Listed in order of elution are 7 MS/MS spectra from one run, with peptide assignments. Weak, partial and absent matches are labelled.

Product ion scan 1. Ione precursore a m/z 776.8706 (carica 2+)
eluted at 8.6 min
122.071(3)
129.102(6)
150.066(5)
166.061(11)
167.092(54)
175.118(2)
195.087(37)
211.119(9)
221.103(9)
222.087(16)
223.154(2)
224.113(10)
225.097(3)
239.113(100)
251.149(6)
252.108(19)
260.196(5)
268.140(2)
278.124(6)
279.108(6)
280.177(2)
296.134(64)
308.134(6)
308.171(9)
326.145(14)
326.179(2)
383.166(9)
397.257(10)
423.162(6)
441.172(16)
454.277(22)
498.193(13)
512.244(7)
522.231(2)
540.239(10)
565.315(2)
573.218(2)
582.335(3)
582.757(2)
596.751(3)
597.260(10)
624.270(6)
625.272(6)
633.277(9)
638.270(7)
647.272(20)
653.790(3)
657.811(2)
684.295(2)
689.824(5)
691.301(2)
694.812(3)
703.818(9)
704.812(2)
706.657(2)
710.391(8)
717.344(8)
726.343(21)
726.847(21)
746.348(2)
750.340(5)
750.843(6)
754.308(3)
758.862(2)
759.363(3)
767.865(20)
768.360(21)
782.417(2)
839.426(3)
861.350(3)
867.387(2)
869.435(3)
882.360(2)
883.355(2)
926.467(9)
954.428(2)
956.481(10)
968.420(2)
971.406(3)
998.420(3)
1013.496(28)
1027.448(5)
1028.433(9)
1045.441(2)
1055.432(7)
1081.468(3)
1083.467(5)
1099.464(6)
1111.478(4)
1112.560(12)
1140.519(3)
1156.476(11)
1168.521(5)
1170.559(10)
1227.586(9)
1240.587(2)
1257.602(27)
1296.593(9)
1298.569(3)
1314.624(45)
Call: THSDVSSEQQH[Carbamidomethyl]LK, 75%
Interpreted peaks: 129.102 (y1-H2O), 211.119 (a2), 221.103 (b2-H2O), 225.097 (internal HS), 239.113 (b2), 260.196 (y2), 280.177 (internal H[Carbamidomethyl]L-CO), 308.134 (b3-H2O), 308.171 (internal H[Carbamidomethyl]L), 326.145 (b3), 423.162 (b4-H2O), 441.172 (b4), 454.277 (y3), 512.244 (a5), 522.231 (b5-H2O), 540.239 (b5), 565.315 (y4-NH3), 582.335 (y4), 638.270 (b11-H2O++), 647.272 (b11++), 657.811 (y11++), 694.812 (b12-H2O++), 703.818 (b12++), 710.391 (y5), 717.344 (y12-H2O++), 726.343 (y12++), 726.847 (y12++ isotope), 767.865 (precursor-H2O++), 768.360 (precursor-NH3++), 839.426 (y6), 926.467 (y7), 971.406 (b9), 1013.496 (y8), 1081.468 (b10-H2O), 1099.464 (b10), 1112.560 (y9), 1227.586 (y10), 1314.624 (y11)

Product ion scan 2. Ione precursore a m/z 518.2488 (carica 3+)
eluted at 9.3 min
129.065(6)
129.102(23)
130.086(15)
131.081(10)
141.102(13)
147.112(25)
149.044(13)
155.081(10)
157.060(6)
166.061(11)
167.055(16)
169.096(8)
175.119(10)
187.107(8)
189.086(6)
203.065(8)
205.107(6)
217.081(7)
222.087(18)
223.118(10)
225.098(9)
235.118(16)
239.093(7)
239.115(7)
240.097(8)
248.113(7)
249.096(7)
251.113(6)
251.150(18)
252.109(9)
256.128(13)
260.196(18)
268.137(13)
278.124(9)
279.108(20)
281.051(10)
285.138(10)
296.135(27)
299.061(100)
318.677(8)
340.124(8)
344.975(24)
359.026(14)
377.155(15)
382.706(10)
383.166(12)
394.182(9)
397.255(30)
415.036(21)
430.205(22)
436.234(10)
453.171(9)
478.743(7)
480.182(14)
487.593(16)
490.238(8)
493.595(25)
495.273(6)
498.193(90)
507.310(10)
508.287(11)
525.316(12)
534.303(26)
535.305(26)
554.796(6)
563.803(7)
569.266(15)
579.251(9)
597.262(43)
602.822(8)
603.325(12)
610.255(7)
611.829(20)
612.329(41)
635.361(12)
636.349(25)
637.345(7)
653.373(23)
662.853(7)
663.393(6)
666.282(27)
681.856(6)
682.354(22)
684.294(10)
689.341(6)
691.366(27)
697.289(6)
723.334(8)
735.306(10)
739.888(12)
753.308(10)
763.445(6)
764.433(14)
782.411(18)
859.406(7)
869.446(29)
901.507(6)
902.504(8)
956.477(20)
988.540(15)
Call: [Carbamidomethyl]-THSDVSSEQQHLK, 60% / TH[Carbamidomethyl]SDVSSEQQHLK, 15%
Same sequence; the site is what is uncertain.
Interpreted peaks for the leading candidate: 129.102 (y1-H2O), 130.086 (y1-NH3), 131.081 (a1), 147.112 (y1), 260.196 (y2), 268.137 (a2), 278.124 (b2-H2O), 296.135 (b2), 318.677 (y5-NH3++), 340.124 (internal HSD), 382.706 (y6-H2O++), 383.166 (b3), 394.182 (internal QQH), 397.255 (y3), 478.743 (y8++), 480.182 (b4-H2O), 498.193 (b4), 508.287 (y4-NH3), 525.316 (y4), 569.266 (a5), 579.251 (b5-H2O), 597.262 (b5), 636.349 (y5-NH3), 653.373 (y5), 666.282 (b6-H2O), 684.294 (b6), 753.308 (b7-H2O), 782.411 (y6), 869.446 (y7), 956.477 (y8)

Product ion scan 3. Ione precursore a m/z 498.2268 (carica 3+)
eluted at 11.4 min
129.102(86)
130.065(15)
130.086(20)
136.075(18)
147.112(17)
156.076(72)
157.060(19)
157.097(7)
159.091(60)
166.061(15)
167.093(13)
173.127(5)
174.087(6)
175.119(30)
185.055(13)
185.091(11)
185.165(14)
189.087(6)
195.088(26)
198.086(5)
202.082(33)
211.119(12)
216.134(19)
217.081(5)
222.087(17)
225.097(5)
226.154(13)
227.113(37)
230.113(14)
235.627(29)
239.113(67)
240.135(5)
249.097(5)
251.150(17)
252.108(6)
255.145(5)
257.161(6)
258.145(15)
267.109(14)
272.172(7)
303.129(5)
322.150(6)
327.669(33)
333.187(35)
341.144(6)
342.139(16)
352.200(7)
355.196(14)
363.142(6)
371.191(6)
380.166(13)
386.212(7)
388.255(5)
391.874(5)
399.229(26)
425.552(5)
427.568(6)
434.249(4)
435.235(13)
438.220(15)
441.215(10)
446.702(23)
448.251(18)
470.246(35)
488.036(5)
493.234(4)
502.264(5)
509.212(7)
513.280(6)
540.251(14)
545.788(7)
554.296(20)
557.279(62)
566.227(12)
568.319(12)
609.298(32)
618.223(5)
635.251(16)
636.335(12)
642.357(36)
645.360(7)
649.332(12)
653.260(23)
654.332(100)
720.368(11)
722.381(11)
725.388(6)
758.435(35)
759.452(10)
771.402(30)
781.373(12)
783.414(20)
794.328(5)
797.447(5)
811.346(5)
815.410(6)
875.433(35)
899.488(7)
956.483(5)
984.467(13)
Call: [Carbamidomethyl]-ANHEGSWPSHGTR, 45% / ANH[Carbamidomethyl]EGSWPSHGTR, 25%
Same sequence; the site is what is uncertain.
Interpreted peaks for the leading candidate: 159.091 (W immonium), 175.119 (y1), 225.097 (b2-H2O), 227.113 (y4-NH3++), 235.627 (y4++), 322.150 (internal PSH), 327.669 (y6++), 333.187 (y3), 363.142 (b3-NH3), 380.166 (b3), 470.246 (y4), 509.212 (b4), 540.251 (y5-NH3), 557.279 (y5), 566.227 (b5), 635.251 (b6-H2O), 653.260 (b6), 654.332 (y6), 984.467 (y9)

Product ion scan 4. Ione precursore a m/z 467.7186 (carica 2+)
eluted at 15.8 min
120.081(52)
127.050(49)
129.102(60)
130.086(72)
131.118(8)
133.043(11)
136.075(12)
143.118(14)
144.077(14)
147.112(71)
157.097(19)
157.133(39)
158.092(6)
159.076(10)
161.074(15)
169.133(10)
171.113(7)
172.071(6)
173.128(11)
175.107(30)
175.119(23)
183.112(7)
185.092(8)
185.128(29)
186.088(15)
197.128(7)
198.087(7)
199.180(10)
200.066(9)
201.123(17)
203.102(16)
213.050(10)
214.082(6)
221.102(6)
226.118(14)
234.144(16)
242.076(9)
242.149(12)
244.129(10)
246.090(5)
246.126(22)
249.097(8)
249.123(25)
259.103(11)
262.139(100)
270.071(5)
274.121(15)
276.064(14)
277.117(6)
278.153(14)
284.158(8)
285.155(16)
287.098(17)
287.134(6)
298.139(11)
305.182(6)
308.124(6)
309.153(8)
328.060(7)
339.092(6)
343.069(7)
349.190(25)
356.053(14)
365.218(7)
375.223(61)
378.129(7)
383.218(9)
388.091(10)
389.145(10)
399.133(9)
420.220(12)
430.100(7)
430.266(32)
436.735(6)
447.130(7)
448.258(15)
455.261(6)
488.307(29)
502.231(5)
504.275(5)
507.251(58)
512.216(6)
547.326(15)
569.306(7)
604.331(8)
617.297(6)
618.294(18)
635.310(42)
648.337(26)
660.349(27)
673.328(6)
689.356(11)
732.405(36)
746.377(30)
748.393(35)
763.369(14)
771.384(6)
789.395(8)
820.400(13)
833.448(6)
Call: [Carbamidomethyl]-NDC[Carbamidomethyl]IIDK, 85%
Chemical formula: C37H63N11O15S
Theoretical neutral mass: 933.4226 Da
Intensity explained: 31%
Stretches of unproven order: none
Interpreted peaks: 129.102 (y1-H2O), 130.086 (y1-NH3), 133.043 (C(cam) immonium), 144.077 (a1), 147.112 (y1), 172.071 (b1), 244.129 (y2-H2O), 259.103 (a2), 262.139 (y2), 270.071 (b2-NH3), 287.098 (b2), 375.223 (y3), 430.100 (b3-NH3), 447.130 (b3), 488.307 (y4), 502.231 (internal DC[Carbamidomethyl]II), 648.337 (y5), 763.369 (y6)

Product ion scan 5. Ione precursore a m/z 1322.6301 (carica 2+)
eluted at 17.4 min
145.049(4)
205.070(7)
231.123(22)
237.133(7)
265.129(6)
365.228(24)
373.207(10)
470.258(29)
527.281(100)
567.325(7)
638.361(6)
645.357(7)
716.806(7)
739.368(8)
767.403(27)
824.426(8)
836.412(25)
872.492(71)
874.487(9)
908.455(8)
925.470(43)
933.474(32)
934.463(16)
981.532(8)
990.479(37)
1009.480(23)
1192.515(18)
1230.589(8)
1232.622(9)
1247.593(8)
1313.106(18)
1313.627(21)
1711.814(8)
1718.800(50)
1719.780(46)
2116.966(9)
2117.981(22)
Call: KHVTTAEGTPGTTDQEGPPPDGPPEK isolated at M+1, 99%
Chemical formula: C112H175N31O43
Theoretical neutral mass: 2642.2460 Da
Intensity explained: 65%
From protein: AT-rich interactive domain-containing protein 1A (ARID1A, O14497)
Stretches of unproven order: K1-V3, P10-D14, Q15-E16, P20-D21, P24-K26
Interpreted peaks: 237.133 (internal HV), 365.228 (b3), 373.207 (y3), 470.258 (y4), 527.281 (y5), 567.325 (b5), 638.361 (b6), 739.368 (y7), 767.403 (b7), 824.426 (b8), 836.412 (y8), 908.455 (b9-NH3), 925.470 (b9), 933.474 (y9), 990.479 (y10), 1247.593 (y12), 1313.106 (precursor-H2O++), 1313.627 (precursor-NH3++), 1718.800 (y17), 2116.966 (b21), 2117.981 (b21 isotope)

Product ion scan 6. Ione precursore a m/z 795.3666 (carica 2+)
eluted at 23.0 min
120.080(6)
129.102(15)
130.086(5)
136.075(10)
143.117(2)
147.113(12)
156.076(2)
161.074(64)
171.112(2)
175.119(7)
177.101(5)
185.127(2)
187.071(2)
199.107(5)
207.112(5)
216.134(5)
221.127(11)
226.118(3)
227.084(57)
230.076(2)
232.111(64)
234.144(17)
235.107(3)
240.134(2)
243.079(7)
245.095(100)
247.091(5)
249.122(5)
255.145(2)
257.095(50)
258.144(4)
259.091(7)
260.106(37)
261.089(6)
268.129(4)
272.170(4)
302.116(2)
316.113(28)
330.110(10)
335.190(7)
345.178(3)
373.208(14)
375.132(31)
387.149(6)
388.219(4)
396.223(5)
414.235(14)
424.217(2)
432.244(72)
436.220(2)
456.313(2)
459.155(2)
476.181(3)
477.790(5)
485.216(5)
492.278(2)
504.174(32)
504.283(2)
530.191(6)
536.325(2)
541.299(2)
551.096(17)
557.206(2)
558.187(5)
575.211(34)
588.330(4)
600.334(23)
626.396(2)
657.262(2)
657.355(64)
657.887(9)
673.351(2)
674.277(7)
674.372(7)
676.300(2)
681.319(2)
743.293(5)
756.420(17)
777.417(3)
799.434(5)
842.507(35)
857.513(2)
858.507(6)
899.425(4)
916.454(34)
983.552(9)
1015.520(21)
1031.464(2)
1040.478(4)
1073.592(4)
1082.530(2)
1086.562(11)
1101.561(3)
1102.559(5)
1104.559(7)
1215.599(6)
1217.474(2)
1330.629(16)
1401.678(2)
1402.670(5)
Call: [Carbamidomethyl]-MADEAVC[Carbamidomethyl]VGPAPTSK, 55% / M[Carbamidomethyl]ADEAVC[Carbamidomethyl]VGPAPTSK, 15%
Same sequence; the site is what is uncertain.
Interpreted peaks for the leading candidate: 129.102 (y1-H2O), 130.086 (y1-NH3), 143.117 (internal AV-CO), 147.113 (y1), 161.074 (a1), 171.112 (internal AV), 187.071 (internal AD), 199.107 (internal PT), 216.134 (y2-H2O), 226.118 (internal GPA), 232.111 (a2), 234.144 (y2), 260.106 (b2), 316.113 (internal ADE), 335.190 (y3), 375.132 (b3), 387.149 (internal ADEA), 414.235 (y4-H2O), 432.244 (y4), 476.181 (a4), 504.174 (b4), 557.206 (b5-H2O), 575.211 (b5), 600.334 (y6), 657.355 (y7), 674.277 (b6), 756.420 (y8), 899.425 (y9-NH3), 916.454 (y9), 1015.520 (y10), 1086.562 (y11), 1215.599 (y12), 1330.629 (y13)

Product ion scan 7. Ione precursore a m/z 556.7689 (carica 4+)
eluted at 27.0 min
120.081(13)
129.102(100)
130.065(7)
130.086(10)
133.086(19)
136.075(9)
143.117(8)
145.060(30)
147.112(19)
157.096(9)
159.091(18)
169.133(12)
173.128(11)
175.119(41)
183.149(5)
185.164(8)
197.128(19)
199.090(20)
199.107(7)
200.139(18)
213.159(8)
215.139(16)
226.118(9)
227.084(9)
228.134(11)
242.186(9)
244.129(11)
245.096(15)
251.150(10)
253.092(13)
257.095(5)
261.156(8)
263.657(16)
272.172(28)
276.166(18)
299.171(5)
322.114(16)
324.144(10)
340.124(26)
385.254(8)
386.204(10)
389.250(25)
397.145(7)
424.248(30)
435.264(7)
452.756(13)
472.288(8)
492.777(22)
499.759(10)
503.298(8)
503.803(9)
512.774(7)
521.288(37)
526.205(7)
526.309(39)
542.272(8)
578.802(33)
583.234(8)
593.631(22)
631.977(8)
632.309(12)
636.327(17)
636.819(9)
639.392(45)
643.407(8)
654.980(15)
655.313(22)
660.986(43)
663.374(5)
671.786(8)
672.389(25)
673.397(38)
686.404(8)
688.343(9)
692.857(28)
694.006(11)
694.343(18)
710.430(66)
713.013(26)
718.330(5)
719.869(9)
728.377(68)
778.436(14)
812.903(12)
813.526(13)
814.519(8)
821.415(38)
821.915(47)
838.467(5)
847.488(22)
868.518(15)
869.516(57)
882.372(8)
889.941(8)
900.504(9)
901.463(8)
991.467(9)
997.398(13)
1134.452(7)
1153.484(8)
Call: SGVSDHWALDDH[Carbamidomethyl]HALHLTR, 60% / SGVSDHWALDD[Carbamidomethyl]HHALHLTR, 10%
Same sequence; the site is what is uncertain.
Interpreted peaks for the leading candidate: 129.102 (internal GV-CO), 145.060 (b2), 157.096 (internal GV), 159.091 (W immonium), 175.119 (y1), 197.128 (internal LT-H2O), 215.139 (internal LT), 226.118 (b3-H2O), 244.129 (b3), 251.150 (internal LH), 253.092 (internal DH), 263.657 (y4++), 276.166 (y2), 322.114 (internal SDH-H2O), 324.144 (internal HW), 340.124 (internal SDH), 386.204 (y9+++), 389.250 (y3), 424.248 (y7++), 512.774 (y8-NH3++), 521.288 (y8++), 526.205 (internal SDHW), 526.309 (y4), 578.802 (y9++), 593.631 (y14+++), 631.977 (y15+++), 632.309 (y15+++ isotope), 639.392 (y5), 660.986 (y16+++), 692.857 (y11++), 694.006 (y17+++), 694.343 (y17+++ isotope), 710.430 (y6), 713.013 (y18+++), 719.869 (y12-NH3++), 728.377 (y12++), 812.903 (y13-NH3++), 821.415 (y13++), 821.915 (y13++ isotope), 847.488 (y7), 889.941 (y14++)

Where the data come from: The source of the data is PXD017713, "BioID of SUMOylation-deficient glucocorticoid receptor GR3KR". Organism of origin: Homo sapiens. Recorded for this sample: strain: Flp-In 293 T-REx; material: cells; genotype: BirA*-GR3KR SUMOylation-deficient glucocorticoid receptor (K277,293,703R), tetracycline-inducible; treatment: dexamethasone; time: 6 h; extract: Strep-Tactin biotin pull-down. The protease here was trypsin. The fragmentation method was HCD, and the measurements were made on LTQ Orbitrap Elite.